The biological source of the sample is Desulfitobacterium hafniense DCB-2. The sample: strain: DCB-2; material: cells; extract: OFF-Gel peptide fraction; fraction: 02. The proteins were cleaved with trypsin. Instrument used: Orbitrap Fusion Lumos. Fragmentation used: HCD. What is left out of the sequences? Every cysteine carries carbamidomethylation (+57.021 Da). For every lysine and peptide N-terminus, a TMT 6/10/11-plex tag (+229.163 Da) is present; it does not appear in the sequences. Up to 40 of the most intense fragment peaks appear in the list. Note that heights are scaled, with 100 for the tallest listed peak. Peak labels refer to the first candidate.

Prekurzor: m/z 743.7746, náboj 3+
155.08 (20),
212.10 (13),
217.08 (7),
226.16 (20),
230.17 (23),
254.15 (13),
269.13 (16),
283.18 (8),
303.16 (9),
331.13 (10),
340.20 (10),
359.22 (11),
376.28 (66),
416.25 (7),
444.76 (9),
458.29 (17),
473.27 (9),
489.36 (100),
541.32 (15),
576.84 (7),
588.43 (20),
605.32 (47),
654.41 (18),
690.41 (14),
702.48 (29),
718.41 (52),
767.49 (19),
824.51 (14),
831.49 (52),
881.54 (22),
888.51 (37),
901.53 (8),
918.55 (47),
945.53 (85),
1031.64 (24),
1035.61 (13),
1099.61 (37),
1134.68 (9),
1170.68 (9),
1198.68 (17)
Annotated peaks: 376.28 is y1+ | 489.36 is y2+ | 588.43 is y3+ | 702.48 is y4+ | 918.55 is y6+ | 1031.64 is y7+ | 359.22 is b1+ | 458.29 is b2+ | 605.32 is b3+ | 718.41 is b4+ | 831.49 is b5+ | 888.51 is b6+ | 945.53 is b7+ | 1099.61 is b9+ | 1198.68 is b10+ | 901.53 is y6-NH3+ | 541.32 is b3-CH4SO+ | 654.41 is b4-CH4SO+ | 767.49 is b5-CH4SO+ | 824.51 is b6-CH4SO+ | 881.54 is b7-CH4SO+ | 1035.61 is b9-CH4SO+ | 1134.68 is b10-CH4SO+ | 690.41 is a4+ | 1170.68 is a10+ | 155.08 is GP internal | 212.10 is GGP internal | 217.08 is SE internal | 254.15 is PGV internal | 269.13 is GGPG internal | 331.13 is SEN internal | 230.17 is intact tag
Possible peptides: {"EVM[Oxidation]IIGGPGVISENVIK": "99%"}
Formula: C94[13C]8H175N21[15N]2O29S
Bonds covered: 14 of 16
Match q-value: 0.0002
Protein match: Putative cell wall binding repeat 2-containing protein (Dhaf_2155, B8FS51)
Measured neutral mass: 2228.302 Da
Order not fixed by the main ion series: P8-G9, S12-E13